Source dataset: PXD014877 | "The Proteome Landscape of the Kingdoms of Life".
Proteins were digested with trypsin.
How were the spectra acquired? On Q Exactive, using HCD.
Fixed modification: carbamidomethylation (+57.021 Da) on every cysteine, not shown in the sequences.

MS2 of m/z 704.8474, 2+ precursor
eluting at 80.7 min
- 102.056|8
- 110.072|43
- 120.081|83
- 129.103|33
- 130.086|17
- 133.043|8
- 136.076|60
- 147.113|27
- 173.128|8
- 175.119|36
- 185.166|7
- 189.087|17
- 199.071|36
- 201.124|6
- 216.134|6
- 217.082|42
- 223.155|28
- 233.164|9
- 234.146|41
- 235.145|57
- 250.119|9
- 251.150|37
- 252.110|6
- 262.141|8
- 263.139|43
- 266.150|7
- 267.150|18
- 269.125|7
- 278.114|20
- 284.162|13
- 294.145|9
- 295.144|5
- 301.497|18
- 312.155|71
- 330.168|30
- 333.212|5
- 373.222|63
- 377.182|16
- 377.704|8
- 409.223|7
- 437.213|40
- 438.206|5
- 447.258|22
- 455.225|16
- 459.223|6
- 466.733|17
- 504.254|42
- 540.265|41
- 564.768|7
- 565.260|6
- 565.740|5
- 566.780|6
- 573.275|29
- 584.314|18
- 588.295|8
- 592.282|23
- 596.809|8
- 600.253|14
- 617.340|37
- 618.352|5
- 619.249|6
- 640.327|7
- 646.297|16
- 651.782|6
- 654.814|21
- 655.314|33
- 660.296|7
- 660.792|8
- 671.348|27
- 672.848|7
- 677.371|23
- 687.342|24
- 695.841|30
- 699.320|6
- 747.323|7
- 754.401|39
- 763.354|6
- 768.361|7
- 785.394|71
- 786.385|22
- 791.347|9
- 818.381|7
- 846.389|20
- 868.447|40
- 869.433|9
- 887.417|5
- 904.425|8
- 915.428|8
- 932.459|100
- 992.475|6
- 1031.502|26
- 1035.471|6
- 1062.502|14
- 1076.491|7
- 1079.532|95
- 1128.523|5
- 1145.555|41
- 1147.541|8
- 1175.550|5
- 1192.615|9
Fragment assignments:
147.113	y1
234.146	y2
333.212	y3
447.258	y4
584.314	y5
671.348	y6
785.394	y7
932.459	y8
466.733	y8^2
1079.532	y9
540.265	y9^2
1192.615	y10
596.809	y10^2
640.327	y11^2
217.082	b2
330.168	b3
1076.491	b9
1175.550	b10
129.103	y1-H2O
130.086	y1-NH3
216.134	y2-H2O
768.361	y7-NH3
915.428	y8-NH3
1062.502	y9-NH3
588.295	y10-NH3^2
199.071	b2-H2O
312.155	b3-H2O
459.223	b4-H2O
102.056	a1
189.087	a2
695.841	precursor-H2O^2
173.128	internal-SI-CO
201.124	internal-SI
252.110	internal-HN
267.150	internal-FF-CO
295.144	internal-FF
110.072	immonium H
120.081	immonium F
Assignment: ESIFFNSHNVSK
Chance of being right: 99%
Monoisotopic mass: 1407.6783 Da; Error: +1.4 ppm; Residues the ladder does not order: none